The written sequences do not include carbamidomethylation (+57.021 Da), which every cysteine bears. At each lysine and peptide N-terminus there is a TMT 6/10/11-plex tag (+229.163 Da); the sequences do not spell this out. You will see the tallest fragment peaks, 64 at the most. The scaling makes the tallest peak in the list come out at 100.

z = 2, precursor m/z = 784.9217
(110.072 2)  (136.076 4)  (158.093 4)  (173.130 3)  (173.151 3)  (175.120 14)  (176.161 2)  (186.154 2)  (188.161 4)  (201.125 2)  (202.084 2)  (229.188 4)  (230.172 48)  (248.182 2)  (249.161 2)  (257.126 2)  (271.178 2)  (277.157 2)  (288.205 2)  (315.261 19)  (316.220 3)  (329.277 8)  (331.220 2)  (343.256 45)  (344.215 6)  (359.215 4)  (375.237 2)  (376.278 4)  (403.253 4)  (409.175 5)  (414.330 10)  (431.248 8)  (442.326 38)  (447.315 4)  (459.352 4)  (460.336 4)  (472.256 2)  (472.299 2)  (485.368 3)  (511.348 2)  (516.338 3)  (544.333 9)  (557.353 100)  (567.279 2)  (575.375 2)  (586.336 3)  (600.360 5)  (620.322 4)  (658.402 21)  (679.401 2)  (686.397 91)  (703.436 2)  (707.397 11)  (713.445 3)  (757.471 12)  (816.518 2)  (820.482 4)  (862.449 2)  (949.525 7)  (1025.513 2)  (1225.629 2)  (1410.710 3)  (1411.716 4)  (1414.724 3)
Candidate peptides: {"NTVYLQ[Deamidated]MNSLR": "highly likely"}
Modifications: deamidation on Q6; Theoretical neutral mass: 1567.8231 Da; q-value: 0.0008; Observed mass: 1567.829 Da
Annotation:
m/z 175.12: y1 +R
m/z 288.21: y2 +L
m/z 375.24: y3 +S
m/z 620.32: y5 +MN
m/z 862.45: y7 +LQ[Deamidated]
m/z 1025.51: y8 +Y
m/z 1225.63: y10 +TV
m/z 344.22: b1 +N
m/z 544.33: b3 +TV
m/z 707.40: b4 +Y
m/z 820.48: b5 +L
m/z 949.53: b6 +Q[Deamidated]
m/z 158.09: y1-NH3
m/z 271.18: y2-NH3
m/z 472.26: y4-NH3
m/z 316.22: a1
m/z 516.34: a3
m/z 679.40: a4
m/z 136.08: Y immonium
m/z 230.17: tag ion

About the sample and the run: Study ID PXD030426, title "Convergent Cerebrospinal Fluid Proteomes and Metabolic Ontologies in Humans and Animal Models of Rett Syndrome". The study covers Homo sapiens and Rattus norvegicus. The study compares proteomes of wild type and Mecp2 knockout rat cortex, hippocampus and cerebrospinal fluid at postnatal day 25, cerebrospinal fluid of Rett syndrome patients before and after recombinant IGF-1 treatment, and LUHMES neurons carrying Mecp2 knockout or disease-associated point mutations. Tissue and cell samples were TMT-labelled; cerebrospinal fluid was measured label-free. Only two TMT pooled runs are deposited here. Digestion: trypsin. The instrument was Orbitrap Fusion Lumos, and the fragmentation method was HCD.